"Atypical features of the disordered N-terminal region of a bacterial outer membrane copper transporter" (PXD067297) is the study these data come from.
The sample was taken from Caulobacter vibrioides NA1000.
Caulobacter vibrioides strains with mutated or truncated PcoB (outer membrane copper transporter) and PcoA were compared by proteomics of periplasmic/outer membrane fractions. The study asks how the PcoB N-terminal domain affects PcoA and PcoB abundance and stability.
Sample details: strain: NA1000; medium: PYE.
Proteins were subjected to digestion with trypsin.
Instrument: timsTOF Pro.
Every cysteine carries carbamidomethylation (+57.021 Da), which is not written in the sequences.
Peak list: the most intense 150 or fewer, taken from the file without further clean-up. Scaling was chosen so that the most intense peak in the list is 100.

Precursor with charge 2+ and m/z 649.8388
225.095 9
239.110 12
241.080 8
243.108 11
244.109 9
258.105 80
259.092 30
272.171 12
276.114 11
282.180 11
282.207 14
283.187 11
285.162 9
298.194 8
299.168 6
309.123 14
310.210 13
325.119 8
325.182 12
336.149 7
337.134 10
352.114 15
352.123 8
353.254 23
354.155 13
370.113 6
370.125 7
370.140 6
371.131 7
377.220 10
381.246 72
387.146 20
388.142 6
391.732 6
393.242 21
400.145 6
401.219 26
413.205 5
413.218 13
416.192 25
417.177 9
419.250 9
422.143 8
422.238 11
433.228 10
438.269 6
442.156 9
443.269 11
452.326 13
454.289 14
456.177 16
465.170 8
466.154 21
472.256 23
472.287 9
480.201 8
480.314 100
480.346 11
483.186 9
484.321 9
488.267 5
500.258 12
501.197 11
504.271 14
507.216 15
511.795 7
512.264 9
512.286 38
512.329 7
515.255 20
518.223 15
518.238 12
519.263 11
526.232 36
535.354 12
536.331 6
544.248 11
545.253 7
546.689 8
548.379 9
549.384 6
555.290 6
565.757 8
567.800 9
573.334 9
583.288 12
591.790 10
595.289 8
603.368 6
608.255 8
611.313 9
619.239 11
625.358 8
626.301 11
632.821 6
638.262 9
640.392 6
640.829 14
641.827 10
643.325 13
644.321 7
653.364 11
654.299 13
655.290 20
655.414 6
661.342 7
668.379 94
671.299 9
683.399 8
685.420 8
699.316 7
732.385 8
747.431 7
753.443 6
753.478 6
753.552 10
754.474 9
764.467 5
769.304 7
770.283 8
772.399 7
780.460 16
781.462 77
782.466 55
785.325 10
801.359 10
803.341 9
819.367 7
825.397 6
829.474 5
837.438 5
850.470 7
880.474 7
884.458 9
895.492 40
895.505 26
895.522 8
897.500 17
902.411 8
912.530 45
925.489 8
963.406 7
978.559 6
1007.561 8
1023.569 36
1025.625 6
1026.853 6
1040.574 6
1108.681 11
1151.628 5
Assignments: 276.114: y2 +QE; 518.223: y4 +NQ; 819.367: y7 +MGL; 310.210: b3 +VPL; 381.246: b4 +A; 480.314: b5 +V; 668.379: b7 +MG; 781.462: b8 +L; 895.505: b9 +N; 1023.569: b10 +Q; 1151.628: b11 +Q; 258.105: y2-H2O; 259.092: y2-NH3; 387.146: y3-NH3; 501.197: y4-NH3; 671.299: y6-NH3; 801.359: y7-H2O; 353.254: a4; 452.326: a5; 640.829: p-H2O++; 282.180: internal PLA; 401.219: internal VMGL; 512.286: internal PLAVM; 782.466: b8 13C
Interpretation: VPLAVMGLNQQE - 99%
Modifications: none
Molecular formula: C56H95N15O18S
Calculated monoisotopic mass: 1297.6700 Da
Share of listed intensity explained: 38%
Backbone bonds with an ion: 8 of 11
From protein: SapC surface layer protein (CCNA_00215, A0A0H3C4Q7)
Peptide ends: one end was not made by the enzyme